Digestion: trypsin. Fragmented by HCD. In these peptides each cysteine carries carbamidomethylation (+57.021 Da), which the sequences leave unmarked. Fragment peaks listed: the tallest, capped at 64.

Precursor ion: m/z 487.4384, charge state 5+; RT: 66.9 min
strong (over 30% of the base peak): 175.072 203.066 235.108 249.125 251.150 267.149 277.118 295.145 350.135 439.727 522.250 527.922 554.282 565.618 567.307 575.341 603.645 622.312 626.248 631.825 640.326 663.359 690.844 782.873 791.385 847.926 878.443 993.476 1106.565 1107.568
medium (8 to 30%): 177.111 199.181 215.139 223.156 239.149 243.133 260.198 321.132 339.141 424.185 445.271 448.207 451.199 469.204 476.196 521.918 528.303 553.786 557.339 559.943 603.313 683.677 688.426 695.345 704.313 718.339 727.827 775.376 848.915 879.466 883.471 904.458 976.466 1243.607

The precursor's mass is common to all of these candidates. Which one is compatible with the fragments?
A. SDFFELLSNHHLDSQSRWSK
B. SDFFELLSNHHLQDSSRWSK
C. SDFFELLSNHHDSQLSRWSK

A fits best.

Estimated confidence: 0.99
Marked peaks:
175.07,a2
203.07,b2
215.14,int. EL-CO
223.16,int. HL-CO
243.13,int. EL
249.13,int. FE-CO
251.15,int. HL
267.15,int. FF-CO
277.12,int. FE
295.15,int. FF
321.13,int. SNH-H2O
339.14,int. SNH
350.14,b3
424.19,int. FFE
439.73,y7++
527.92,y13+++
553.79,y9++
554.28,y9++ 13C
565.62,y14+++
603.31,y15+++
622.31,y10++
626.25,b5
663.36,y5
690.84,y11++
695.35,y17+++
782.87,y13-NH3++
791.39,y13++
847.93,y14++
878.44,y7
904.46,y15++
976.47,y8-NH3
993.48,y8
1106.57,y9
1107.57,y9 13C
1243.61,y10